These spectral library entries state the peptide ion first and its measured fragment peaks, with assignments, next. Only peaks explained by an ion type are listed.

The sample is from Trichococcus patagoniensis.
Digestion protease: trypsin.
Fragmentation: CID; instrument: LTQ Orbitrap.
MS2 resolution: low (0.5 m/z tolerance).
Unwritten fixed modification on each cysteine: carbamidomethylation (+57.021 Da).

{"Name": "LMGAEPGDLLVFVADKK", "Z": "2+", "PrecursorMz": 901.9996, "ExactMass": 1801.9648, "mz": [474.2,502.0,651.5,707.3,715.8,771.0,779.7,788.4,806.4,845.3,884.3,885.3,892.6,919.4,1032.5,1033.6,1301.6,1302.5,1342.3,1413.5,1528.3,1656.8], "relInt": [5,5,4,9,4,8,24,4,9,5,17,2,12,3,7,5,100,8,11,8,19,4], "assignment": ["a5","b5","y12^2","y6","y13^2","b8 or y15-18^2","y15^2","y7-18","y7","y16^2","b9","b9 M+1","p-18^2","y8","y9","y9 M+1","y12","y12 M+1","b13","b14","b15","b16"]}
Certainty: 99%

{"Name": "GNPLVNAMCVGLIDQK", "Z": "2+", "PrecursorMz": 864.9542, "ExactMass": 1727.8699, "mz": [373.2,481.1,503.2,578.2,779.5,1226.7,1248.2,1339.6,1454.6], "relInt": [15,11,22,11,57,28,100,22,17], "assignment": ["y3-17","b5","y4","b6-17","y14^2","b12","y11","b13","b14"]}
Certainty: 90%

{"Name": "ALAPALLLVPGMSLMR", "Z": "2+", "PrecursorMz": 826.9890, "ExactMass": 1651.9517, "mz": [537.2,650.5,699.3,763.2,764.3,791.4,844.5,862.1,890.3,959.3,1003.2,1116.4,1129.7,1397.7], "relInt": [5,3,22,40,6,92,2,100,27,2,12,13,4,5], "assignment": ["b6","b7","y13^2","b8","b8 M+1","y7 or y15^2","b9-18","b9","y8","b10","y9","y10","b12-18","y13"]}
Certainty: 99%

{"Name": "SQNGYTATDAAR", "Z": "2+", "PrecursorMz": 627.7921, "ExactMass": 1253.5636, "mz": [198.9,216.0,246.1,370.0,387.1,432.2,511.2,515.1,522.0,533.2,550.0,604.4,618.6,651.2,687.2,704.1,705.3,805.4,850.5,868.3,920.2,925.4,938.1,1021.5,1022.3,1039.3], "relInt": [7,17,5,5,5,10,9,8,17,41,26,27,77,9,6,7,100,6,5,21,4,37,9,8,10,94], "assignment": ["b2-17","b2","y2","b4-17","b4","y4","y10-18^2","y5-18","a5","y5","b5","y6","p-18^2","b6","y7-18","b7-18","y7","b8-18","y8-18","y8","b9-18","y9","b9","y10-18","y10-17","y10"]}
Certainty: 99%